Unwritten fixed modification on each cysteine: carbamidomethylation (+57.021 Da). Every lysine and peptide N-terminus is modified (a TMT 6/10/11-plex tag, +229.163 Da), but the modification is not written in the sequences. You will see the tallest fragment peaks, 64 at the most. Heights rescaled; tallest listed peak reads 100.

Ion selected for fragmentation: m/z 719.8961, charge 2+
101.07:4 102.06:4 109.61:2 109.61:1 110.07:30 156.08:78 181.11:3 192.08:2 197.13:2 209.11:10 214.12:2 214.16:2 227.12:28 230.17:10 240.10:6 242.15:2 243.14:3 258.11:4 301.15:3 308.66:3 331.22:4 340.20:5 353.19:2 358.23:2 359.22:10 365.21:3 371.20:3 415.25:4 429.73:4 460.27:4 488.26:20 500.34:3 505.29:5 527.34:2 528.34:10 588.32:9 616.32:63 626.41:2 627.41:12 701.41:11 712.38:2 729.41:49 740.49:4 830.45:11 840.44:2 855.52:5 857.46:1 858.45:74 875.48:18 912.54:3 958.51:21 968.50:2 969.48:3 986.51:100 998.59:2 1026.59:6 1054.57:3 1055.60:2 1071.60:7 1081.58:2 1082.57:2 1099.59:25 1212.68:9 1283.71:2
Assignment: EEQLEQILAH (prob. 0.99)
PTMs: only the fixed ones
Molecular formula: C60[13C]4H104N15[15N]O21
Mass error: +7.6 ppm
Matched intensity: 85%
Bond coverage: 9 of 9
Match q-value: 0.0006
Protein: NADH dehydrogenase (Ubiquinone) 24 kDa subunit (Dhaf_1396, B8G2D4)
Residues: 13-22
Taxon: Desulfitobacterium hafniense
Peptide ends: one end was not made by the enzyme
Stretches of unproven order: none
Fragment matches:
156.08 y1
227.12 y2
340.20 y3
359.22 b1
488.26 b2
616.32 b3
729.41 b4
858.45 b5
986.51 b6
1099.59 b7
1212.68 b8
1283.71 b9
209.11 y2-H2O
712.38 b4-NH3
840.44 b5-H2O
968.50 b6-H2O
969.48 b6-NH3
1081.58 b7-H2O
1082.57 b7-NH3
331.22 a1
460.27 a2
588.32 a3
701.41 a4
830.45 a5
958.51 a6
1071.60 a7
214.16 int QL-CO
240.10 int EQ-H2O
242.15 int QL
243.14 int LE
258.11 int EQ
353.19 int EQL-H2O
371.20 int EQL
101.07 imm. Q
102.06 imm. E
110.07 imm. H
230.17 whole tag

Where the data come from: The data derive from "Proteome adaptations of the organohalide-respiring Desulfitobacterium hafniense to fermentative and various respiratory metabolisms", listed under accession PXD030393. Origin (species): Desulfitobacterium hafniense DCB-2. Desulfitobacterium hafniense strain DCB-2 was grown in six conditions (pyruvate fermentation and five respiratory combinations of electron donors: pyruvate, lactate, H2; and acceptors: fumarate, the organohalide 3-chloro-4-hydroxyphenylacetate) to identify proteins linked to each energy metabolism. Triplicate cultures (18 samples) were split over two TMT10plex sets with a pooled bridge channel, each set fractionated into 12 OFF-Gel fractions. Cleaved with trypsin. Measured on Orbitrap Fusion Lumos (HCD).